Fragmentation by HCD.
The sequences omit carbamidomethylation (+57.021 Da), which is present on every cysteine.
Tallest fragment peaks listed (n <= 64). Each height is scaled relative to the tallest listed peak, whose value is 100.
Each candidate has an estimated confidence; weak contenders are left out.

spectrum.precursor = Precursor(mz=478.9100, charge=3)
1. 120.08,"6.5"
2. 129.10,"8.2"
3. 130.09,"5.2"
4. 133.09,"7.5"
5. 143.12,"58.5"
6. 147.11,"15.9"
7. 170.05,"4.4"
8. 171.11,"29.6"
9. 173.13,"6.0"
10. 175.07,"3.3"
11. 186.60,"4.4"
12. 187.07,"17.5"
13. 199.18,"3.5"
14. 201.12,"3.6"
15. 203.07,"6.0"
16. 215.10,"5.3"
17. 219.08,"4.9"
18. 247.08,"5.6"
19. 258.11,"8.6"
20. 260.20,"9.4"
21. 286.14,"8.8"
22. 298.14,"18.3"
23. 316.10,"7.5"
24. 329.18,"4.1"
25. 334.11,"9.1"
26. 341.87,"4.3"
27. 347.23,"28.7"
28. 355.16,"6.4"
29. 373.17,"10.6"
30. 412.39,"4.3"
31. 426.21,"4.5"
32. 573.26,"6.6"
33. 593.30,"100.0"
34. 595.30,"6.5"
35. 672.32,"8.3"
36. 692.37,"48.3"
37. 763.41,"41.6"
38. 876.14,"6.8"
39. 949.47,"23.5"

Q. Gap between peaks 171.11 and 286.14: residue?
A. The observed gap, 115.03, agrees with the residue mass of aspartate (D), 115.03.

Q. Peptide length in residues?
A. Peptide length = 14 residues.

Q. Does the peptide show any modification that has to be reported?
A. No reportable modification.

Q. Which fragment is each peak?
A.
147.11,y1
260.20,y2
347.23,y3
593.30,y5
692.37,y6
763.41,y7
949.47,y9
171.11,b2
286.14,b3
373.17,b4
672.32,b7
129.10,y1-H2O
130.09,y1-NH3
355.16,b4-H2O
143.12,a2
173.13,internal SL-CO
175.07,internal DS-CO
187.07,internal GE
201.12,internal SL
203.07,internal DS
215.10,internal VD
219.08,internal MS
247.08,internal DM
258.11,internal GEA
316.10,internal DMS-H2O
334.11,internal DMS

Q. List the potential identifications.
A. AVDSLGEAVDMSIK
Chance of being right: 0.90

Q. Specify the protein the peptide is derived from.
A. BLOC-1-related complex subunit 6 (BORCS6, Q96GS4), residues 303 to 316.

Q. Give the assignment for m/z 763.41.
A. m/z 763.41, ion y7, the last 7 residues (AVDMSIK), charge 1+.